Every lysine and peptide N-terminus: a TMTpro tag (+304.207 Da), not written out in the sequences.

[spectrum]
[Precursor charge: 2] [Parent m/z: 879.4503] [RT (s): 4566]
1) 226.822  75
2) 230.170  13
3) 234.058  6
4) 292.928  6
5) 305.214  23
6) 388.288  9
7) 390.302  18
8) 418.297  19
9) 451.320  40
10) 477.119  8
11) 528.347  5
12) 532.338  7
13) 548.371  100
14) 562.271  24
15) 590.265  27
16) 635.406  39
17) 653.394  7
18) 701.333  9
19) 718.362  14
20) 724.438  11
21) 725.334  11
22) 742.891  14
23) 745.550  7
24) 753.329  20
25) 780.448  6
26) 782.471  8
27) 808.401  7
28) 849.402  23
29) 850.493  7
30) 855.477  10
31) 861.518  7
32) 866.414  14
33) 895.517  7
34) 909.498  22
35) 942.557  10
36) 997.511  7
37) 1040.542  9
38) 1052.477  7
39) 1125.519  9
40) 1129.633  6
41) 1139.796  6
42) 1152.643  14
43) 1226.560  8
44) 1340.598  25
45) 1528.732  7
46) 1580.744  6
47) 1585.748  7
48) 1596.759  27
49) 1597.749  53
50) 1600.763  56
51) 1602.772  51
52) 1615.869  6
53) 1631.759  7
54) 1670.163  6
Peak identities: 305.214 (whole tag), 390.302 (a1+), 418.297 (b1+), 532.338 (b2+), 701.333 (y6-NH3+), 718.362 (y6+), 780.448 (b4+), 849.402 (y7+), 909.498 (b5+), 1040.542 (b6+), 1125.519 (y9+), 1226.560 (y10+), 1340.598 (y11+)
ID: INTFEMPFNGQR [confident, 99%]
Modifications: only the fixed ones
Molecular formula: C72[13C]7H121N19[15N]2O22S
Error: -1.8 ppm
Explained intensity: 20%
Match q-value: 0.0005
From protein: Heptosyltransferase (Bd2366, Q6MKM2)
Protein positions: 135-146
Protein's organism: Bdellovibrio bacteriovorus
Order not fixed by the main ion series: P7-R12

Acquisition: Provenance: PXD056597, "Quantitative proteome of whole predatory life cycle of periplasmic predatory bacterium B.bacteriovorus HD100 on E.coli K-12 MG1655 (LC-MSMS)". The sample originates from Bdellovibrio bacteriovorus HD100. Experimental condition: strain: HD100 and K-12 MG1655; material: cell pellet; genotype: wild type; medium: Ca/HEPES buffer. The proteins were cleaved with trypsin. Data acquired on Orbitrap Fusion Lumos.